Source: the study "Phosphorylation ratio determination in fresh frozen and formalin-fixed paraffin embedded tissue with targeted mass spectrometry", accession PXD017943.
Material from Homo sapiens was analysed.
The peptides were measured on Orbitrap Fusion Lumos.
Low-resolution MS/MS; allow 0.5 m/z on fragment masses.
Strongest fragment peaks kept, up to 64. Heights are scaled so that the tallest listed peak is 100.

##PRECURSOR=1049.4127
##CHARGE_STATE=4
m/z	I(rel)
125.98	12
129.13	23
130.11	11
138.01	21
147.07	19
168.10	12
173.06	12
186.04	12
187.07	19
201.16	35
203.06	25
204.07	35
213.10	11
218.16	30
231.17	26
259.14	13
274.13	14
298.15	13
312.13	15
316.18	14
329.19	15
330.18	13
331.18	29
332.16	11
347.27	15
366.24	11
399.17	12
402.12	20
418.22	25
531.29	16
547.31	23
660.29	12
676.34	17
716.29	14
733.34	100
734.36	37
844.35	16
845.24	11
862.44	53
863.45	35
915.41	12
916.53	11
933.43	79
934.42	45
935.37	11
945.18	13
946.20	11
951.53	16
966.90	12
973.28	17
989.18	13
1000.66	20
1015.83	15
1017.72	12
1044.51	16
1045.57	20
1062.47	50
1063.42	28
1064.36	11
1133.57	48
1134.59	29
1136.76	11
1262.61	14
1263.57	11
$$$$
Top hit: SDQAEEGGSEKEGS(ph)SEKEEGEQEEGETEAEAEGEEAEAK - 30%; else SDQAEEGGS(ph)EKEGSSEKEEGEQEEGETEAEAEGEEAEAK - 25%; else SDQAEEGGSEKEGSS(ph)EKEEGEQEEGETEAEAEGEEAEAK - 25%; else SDQAEEGGSEKEGSSEKEEGEQEEGET(ph)EAEAEGEEAEAK - 15%
Protein match: Neurofilament medium polypeptide (NEFM, P07197)
Taxon: Homo sapiens
Neutral mass: 4193.622 Da
Ion assignments (first sequence): y1+ 147.07; y2+ 218.16; y3+ 347.27; y4+ 418.22; y5+ 547.31; y5++ 274.13; y6+ 676.34; y7+ 733.34; y8+ 862.44; y9+ 933.43; y10+ 1062.47; y11+ 1133.57; y12+ 1262.61; b2+ 203.06; b3+ 331.18; b4+ 402.12; b5+ 531.29; b6+ 660.29; y1-H2O+ 129.13; y2-NH3+ 201.16; y3-H2O+ 329.19; y7-NH3+ 716.29; y9-H2O+ 915.41; y7+ M+1 734.36; y8+ M+1 863.45; y9+ M+1 934.42; y10+ M+1 1063.42; y11+ M+1 1134.59; y12+ M+1 1263.57